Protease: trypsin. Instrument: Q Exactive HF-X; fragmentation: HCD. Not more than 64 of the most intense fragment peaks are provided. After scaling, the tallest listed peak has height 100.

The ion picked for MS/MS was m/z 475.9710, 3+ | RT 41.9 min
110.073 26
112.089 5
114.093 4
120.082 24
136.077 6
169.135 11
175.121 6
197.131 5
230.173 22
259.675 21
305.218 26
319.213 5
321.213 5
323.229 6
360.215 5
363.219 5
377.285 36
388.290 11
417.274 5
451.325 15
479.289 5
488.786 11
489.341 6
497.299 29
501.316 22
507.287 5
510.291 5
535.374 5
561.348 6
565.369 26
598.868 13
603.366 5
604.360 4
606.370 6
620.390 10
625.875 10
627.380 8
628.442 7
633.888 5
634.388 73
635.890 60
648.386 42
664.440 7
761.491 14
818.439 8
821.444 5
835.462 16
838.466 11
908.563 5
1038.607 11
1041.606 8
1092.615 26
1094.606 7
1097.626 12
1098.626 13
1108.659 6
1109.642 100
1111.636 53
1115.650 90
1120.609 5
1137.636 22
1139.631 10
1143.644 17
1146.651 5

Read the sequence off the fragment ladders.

The neutral mass is 1424.891 Da for the 3+ precursor at m/z 475.9710.

Here is the y series, read from the C-terminus and starting from water plus a proton (19.018):
y1 451.325: +432.307 = K(+304.21)
y2 565.369: +114.044 = N
y3 664.440: +99.071 = V
y4 761.491: +97.051 = P
y5 908.563: +147.072 = F
Interval from the last y ion to the full peptide (MH+): 517.34 = possibly G + R, or N + V, after taking off the terminal +304.21

Sequence with mass gaps: <gap 517.34>FPVNK(tmtpro).

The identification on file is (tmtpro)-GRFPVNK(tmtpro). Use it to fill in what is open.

517.34: (tmtpro)-GR, 517.330 by calculation
Whole peptide: calculated 1424.875 Da, measured 1424.891.

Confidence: 0.99
Fragment annotation: 112.09 = imm(R-NH3) | 120.08 = imm(F) | 259.68 = b2(2+) | 305.22 = whole tag | 451.33 = y1 | 479.29 = b6-H2O(2+) | 501.32 = b2-NH3 | 565.37 = y2 | 648.39 = b3-NH3 | 664.44 = y3 | 761.49 = y4 | 908.56 = y5